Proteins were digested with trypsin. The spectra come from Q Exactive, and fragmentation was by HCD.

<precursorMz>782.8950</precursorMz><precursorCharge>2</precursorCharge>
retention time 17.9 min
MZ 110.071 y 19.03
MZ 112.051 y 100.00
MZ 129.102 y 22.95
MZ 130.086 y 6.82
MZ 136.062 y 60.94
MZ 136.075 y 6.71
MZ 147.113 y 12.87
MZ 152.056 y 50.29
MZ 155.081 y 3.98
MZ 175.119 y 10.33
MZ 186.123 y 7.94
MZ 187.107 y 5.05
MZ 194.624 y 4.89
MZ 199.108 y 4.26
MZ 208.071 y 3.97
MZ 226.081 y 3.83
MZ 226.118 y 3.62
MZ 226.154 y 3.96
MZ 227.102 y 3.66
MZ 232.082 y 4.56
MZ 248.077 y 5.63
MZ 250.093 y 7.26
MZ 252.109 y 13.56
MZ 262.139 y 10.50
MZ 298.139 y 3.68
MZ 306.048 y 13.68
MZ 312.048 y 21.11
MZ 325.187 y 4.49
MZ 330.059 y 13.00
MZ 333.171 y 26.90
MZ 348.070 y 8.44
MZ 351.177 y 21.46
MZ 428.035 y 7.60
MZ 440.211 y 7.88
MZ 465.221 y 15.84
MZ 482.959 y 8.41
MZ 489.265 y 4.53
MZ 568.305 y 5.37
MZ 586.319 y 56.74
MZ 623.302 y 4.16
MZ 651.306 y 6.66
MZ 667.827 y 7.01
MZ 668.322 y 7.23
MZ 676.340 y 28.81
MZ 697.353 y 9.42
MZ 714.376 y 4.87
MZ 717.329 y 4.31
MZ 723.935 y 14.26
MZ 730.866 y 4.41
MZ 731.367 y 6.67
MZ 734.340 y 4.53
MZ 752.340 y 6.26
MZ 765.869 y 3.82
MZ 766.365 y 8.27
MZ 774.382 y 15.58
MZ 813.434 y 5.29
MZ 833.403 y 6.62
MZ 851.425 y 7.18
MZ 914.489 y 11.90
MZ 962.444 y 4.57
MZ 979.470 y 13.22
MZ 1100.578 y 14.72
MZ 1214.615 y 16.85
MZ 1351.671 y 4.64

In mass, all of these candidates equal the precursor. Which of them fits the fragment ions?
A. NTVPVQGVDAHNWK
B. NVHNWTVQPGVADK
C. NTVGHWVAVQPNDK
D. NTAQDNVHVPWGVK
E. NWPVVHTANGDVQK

Answer: B
Match counts for b and y ions: 1 for A, 14 for B, 2 for C, 2 for D and 3 for E.

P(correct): 0.99
Matched peaks: 586.319 -> y6, 676.340 -> y12^2, 129.102 -> y1-H2O, 351.177 -> b3, 110.071 -> immonium H, 1214.615 -> y11, 465.221 -> b4, 774.382 -> prec-NH3^2, 1100.578 -> y10, 252.109 -> internal HN, 979.470 -> b8, 147.113 -> y1, 914.489 -> y9, 262.139 -> y2, 697.353 -> y7-NH3, 186.123 -> a2, 440.211 -> internal PGVAD, 667.827 -> y12-NH3^2, 130.086 -> y1-NH3, 833.403 -> b7-H2O, 752.340 -> b6, 568.305 -> y6-H2O, 714.376 -> y7, 1351.671 -> y12, 962.444 -> b8-NH3, 489.265 -> y5, 734.340 -> b6-H2O, 325.187 -> internal VQP, 155.081 -> internal PG, 226.118 -> internal QP